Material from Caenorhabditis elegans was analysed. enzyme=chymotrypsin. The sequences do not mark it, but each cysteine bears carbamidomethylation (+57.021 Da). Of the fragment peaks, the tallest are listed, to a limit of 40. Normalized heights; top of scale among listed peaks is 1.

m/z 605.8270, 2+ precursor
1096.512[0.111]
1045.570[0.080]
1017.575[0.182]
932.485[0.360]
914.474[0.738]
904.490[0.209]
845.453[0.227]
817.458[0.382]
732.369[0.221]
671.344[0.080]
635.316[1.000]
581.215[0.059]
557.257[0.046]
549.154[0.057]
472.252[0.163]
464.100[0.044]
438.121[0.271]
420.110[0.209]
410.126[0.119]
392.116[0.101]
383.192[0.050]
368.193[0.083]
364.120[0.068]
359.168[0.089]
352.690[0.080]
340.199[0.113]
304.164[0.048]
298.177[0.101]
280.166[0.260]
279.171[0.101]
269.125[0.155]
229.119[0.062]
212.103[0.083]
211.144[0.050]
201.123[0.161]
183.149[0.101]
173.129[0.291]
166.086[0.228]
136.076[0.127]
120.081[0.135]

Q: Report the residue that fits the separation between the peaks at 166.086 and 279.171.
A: Peak-to-peak difference 113.085; matches leucine or isoleucine (L/I), residue mass 113.084.

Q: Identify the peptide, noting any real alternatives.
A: SRDIYPISLF
Confidence: confident, 99%

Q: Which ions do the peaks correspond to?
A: Imm-F 120.08; Imm-Y 136.08; y1 166.09; int(IS-CO) 173.13; int(PI-CO) 183.15; int(IS) 201.12; int(PI) 211.14; int(DI) 229.12; y2 279.17; int(PIS-H2O) 280.17; int(PIS) 298.18; b3 359.17; b4 472.25; b5 635.32; b6 732.37; a7 817.46; b7 845.45; a8 904.49; b8-H2O 914.47; b8 932.49; a9 1017.58; b9 1045.57

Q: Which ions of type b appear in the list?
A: b3, b4, b5, b6, b7, b8 and b9.

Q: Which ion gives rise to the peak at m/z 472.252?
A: The peak at m/z 472.252 is the ion b4, which here means the first 4 residues (SRDI), charge 1+.